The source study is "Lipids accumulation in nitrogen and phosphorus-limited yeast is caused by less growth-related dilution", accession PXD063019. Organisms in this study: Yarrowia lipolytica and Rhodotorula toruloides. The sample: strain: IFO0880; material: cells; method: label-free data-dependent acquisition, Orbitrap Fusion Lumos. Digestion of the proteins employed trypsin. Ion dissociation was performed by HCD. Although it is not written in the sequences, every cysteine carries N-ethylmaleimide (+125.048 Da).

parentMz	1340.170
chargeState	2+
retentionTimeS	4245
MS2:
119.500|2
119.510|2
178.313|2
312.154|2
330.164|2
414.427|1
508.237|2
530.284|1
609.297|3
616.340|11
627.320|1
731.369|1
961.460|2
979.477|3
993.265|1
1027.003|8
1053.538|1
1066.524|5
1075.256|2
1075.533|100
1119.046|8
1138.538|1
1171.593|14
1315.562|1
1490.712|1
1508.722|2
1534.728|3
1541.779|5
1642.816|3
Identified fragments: 616.340 [y6], 731.369 [y7], 961.460 [y9], 1171.593 [y11], 1541.779 [y15], 1642.816 [y16], 1027.003 [y20++], 1075.533 [y21++], 1119.046 [y22++], 330.164 [b3], 530.284 [b5], 1508.722 [b15], 1066.524 [y21-H2O++], 312.154 [b3-H2O], 1490.712 [b15-H2O], 508.237 [PPPSE internal]
Best hit: DLTLSPPPSETPSSVPLTEDPATTAR
Match probability: 90%
Mods: none | Calculated mass: 2678.3287 Da | Intensity explained: 88% | Protein: Putative kinesin K39 (FGENESH: predicted gene_2.24, A0A0K3C5M6) | Location: 74-99 | Order taken from the database: D1-T3, P7-E10, P12-V15, P16-L17, T18-E19, P21-R26